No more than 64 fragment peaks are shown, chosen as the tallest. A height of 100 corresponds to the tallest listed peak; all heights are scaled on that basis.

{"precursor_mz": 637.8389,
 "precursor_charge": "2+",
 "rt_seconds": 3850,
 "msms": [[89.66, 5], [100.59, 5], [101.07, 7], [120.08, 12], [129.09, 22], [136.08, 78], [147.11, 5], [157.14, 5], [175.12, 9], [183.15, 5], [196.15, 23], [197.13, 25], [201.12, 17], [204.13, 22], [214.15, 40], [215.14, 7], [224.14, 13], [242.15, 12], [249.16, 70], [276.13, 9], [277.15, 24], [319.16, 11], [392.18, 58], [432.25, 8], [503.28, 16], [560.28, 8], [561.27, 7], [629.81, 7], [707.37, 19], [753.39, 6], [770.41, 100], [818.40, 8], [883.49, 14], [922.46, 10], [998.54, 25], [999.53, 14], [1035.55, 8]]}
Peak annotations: 770.41 [y7] | 136.08 [immonium Y] | 249.16 [a2] | 392.18 [b3] | 998.54 [y9] | 277.15 [b2] | 883.49 [y8] | 175.12 [y1] | 560.28 [y5] | 753.39 [y7-NH3]
First choice: YIDIPLNEAAR - near certain, 99%
From protein: Pullulanase A (spuA, A0A0H2ZL64); Residues: 276-286; Protein's organism: Streptococcus pneumoniae; Precursor neutral mass: 1273.663 Da; Order taken from the database: Y1-I2, P5-L6, N7-A10

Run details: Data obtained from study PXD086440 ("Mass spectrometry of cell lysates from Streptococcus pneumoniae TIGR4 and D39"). The study's record names Streptococcus pneumoniae TIGR4 and Streptococcus pneumoniae D39. Sample details: strain: TIGR4; genotype: wild type; material: cell lysate; extract: size-exclusion fractions 4-5, >10 kDa, SDS-PAGE band. Protease used: trypsin. Spectra from Q Exactive HF.